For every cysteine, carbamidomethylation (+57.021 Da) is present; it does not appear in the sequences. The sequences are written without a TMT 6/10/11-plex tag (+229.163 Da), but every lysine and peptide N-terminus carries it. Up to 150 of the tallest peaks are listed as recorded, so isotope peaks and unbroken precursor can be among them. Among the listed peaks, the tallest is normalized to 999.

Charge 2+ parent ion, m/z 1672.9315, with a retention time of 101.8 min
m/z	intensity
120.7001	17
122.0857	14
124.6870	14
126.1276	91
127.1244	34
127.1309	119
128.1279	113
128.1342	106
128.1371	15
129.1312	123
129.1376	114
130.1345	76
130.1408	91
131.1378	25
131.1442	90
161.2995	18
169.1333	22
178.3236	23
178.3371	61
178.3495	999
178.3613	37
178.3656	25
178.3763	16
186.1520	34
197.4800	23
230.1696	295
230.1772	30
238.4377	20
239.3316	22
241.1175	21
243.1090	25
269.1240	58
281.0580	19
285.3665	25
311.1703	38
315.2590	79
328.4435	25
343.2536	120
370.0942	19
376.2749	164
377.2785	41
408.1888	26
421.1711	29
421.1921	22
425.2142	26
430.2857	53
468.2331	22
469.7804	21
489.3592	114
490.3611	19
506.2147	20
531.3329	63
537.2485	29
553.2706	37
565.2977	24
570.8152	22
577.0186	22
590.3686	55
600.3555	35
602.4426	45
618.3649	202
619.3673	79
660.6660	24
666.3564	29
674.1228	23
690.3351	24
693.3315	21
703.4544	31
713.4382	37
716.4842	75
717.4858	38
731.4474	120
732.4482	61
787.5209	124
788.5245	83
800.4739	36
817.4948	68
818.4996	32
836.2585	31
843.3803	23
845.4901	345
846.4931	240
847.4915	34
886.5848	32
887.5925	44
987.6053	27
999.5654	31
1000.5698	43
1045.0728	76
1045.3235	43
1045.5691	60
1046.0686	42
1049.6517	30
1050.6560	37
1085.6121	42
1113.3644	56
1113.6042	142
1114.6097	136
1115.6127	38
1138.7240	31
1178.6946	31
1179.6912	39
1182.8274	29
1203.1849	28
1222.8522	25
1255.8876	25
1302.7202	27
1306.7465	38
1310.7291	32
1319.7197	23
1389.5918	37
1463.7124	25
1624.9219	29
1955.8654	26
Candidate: ISTSLNPGNPVNNQIFLQEYVANLLK
Certainty: near certain, 99%
Modified residues: only the fixed ones
Formula: C146[13C]8H248N36[15N]2O44
Calculated mass: 3343.8546 Da
Organism: Homo sapiens
Neutral mass: 3343.848 Da
Stretches of unproven order: P7-G8, P10-L17
Matched peaks:
126.1276  reporter ion
127.1244  reporter ion
127.1309  reporter ion
128.1279  reporter ion
128.1342  reporter ion
128.1371  reporter ion
129.1312  reporter ion
129.1376  reporter ion
130.1345  reporter ion
130.1408  reporter ion
131.1378  reporter ion
131.1442  reporter ion
230.1696  tag ion
269.1240  int. NPG
311.1703  int. NPV
315.2590  a1
343.2536  b1
376.2749  y1
377.2785  y1 M+1
421.1711  int. QEY
425.2142  int. NPVN
430.2857  b2
489.3592  y2
490.3611  y2 M+1
531.3329  b3
553.2706  int. PVNNQ
590.3686  a4
600.3555  b4-H2O
602.4426  y3
618.3649  b4
619.3673  b4 M+1
666.3564  int. PVNNQI
703.4544  a5
713.4382  b5-H2O
716.4842  y4
717.4858  y4 M+1
731.4474  b5
732.4482  b5 M+1
787.5209  y5
788.5245  y5 M+1
817.4948  a6
818.4996  a6 M+1
845.4901  b6
846.4931  b6 M+1
847.4915  b6 M+2
886.5848  y6
999.5654  b8
1049.6517  y7
1050.6560  y7 M+1
1085.6121  a9
1113.6042  b9
1114.6097  b9 M+1
1115.6127  b9 M+2
1178.6946  y8
1179.6912  y8 M+1
1306.7465  y9

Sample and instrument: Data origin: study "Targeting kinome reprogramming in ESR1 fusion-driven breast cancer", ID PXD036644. Species listed for the study: Homo sapiens and Mus musculus. Sample conditions: material: patient-derived xenograft tumor; clinical group: ER-positive breast cancer; fraction: 05. The protease used was trypsin. Run on LTQ Orbitrap, fragmented with HCD.